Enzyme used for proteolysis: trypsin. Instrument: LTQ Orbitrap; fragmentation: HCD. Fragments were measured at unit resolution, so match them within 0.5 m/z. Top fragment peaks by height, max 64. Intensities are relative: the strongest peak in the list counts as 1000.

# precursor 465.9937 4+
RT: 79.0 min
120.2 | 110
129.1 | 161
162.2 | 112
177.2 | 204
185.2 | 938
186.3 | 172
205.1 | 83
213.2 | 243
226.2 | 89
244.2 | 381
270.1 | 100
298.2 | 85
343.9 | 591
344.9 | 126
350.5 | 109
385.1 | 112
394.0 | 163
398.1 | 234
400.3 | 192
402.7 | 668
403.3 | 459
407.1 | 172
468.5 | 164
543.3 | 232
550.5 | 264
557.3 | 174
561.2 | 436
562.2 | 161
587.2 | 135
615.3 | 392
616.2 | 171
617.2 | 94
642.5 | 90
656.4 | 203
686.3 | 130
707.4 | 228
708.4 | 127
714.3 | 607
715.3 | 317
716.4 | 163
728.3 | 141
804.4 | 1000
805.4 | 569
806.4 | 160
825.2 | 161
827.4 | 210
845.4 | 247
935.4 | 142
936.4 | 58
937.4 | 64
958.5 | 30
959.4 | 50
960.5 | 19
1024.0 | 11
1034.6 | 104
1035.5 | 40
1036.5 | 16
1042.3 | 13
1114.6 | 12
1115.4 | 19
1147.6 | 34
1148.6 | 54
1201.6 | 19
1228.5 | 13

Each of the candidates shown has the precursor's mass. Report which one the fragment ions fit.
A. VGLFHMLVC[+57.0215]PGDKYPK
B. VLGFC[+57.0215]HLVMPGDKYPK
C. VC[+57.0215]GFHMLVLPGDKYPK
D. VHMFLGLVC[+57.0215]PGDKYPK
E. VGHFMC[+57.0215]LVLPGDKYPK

VLGFC[+57.0215]HLVMPGDKYPK, listed as B. Matches among the b and y ions: 7 for A, 17 for B, 7 for C, 7 for D and 7 for E.

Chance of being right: 0.99
Annotated peaks:
ion	m/z
y1-H2O	129.1
a2	185.2
b2	213.2
y2-H2O	226.2
y2	244.2
b3	270.1
y7++	402.7
y3	407.1
y8++	468.5
y14+++	550.5
a6	686.3
y6	707.4
y6 isotope	708.4
b6	714.3
b6 isotope	715.3
b13++	728.3
y7	804.4
y7 isotope	805.4
y14++	825.2
b7	827.4
y8	935.4
y8 isotope	936.4
y9	1034.6
y9 isotope	1035.5
y10	1147.6